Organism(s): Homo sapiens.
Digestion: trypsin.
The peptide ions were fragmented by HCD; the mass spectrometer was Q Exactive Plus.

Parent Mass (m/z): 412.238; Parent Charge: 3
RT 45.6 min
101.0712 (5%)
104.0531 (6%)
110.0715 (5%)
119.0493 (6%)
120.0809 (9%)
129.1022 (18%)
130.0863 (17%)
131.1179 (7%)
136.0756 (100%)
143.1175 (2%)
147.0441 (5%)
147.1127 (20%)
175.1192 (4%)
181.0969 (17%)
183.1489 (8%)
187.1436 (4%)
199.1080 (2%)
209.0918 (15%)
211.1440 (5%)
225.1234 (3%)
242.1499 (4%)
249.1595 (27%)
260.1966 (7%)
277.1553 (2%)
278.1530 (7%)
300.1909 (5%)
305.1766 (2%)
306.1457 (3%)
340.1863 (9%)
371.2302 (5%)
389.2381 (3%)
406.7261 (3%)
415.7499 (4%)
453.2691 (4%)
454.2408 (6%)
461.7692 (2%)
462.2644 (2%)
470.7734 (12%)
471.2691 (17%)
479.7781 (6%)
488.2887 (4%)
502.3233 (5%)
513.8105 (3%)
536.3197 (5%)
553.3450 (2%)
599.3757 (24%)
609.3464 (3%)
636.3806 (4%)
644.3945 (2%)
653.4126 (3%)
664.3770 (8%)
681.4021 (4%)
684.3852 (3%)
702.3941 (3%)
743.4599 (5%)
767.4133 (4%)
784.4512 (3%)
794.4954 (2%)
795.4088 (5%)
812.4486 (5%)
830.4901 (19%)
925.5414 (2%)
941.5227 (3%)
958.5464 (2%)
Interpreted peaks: [(147.1127, "y1"), (278.1530, "y2"), (488.2887, "y4"), (644.3945, "y5"), (743.4599, "y6"), (830.4901, "y7"), (415.7499, "y7^2"), (958.5464, "y8"), (479.7781, "y8^2"), (536.3197, "y9^2"), (277.1553, "b2"), (129.1022, "y1-H2O"), (130.0863, "y1-NH3"), (941.5227, "y8-NH3"), (249.1595, "a2"), (183.1489, "PL-CO internal"), (211.1440, "PL internal"), (242.1499, "LQ internal"), (471.2691, "QSVR internal"), (101.0712, "Q immonium"), (104.0531, "M immonium"), (136.0756, "Y immonium")]
Possible identities:
#1 YLQSVRPLMK | firm
Chemical formula: C56H95N15O14S
Monoisotopic mass: 1233.6904 Da
Intensity explained: 56%
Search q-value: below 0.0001
From protein: Carnitine O-palmitoyltransferase 1, liver isoform (CPT1A, P50416)
Position in protein: 186-195
Taxon: Homo sapiens
Neutral mass: 1233.692 Da